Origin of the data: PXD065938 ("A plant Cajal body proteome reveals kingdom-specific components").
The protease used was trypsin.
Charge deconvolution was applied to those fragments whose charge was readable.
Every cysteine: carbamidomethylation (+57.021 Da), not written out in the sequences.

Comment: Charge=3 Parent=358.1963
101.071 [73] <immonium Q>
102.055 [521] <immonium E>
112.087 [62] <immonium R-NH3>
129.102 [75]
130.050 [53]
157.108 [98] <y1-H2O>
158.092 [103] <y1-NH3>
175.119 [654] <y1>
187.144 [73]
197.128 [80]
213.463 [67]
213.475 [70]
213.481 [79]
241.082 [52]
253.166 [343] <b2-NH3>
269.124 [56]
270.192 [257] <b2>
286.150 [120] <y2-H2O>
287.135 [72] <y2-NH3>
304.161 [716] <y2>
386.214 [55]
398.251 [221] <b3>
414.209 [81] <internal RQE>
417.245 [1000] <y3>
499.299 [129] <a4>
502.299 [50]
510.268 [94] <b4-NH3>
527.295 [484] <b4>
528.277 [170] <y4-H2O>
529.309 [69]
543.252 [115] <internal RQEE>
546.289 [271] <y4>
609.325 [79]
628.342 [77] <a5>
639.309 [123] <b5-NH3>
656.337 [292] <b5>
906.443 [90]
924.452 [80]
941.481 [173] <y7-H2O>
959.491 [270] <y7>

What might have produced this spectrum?
LRQEELER
Assignment confidence: 0.99
Next best: none found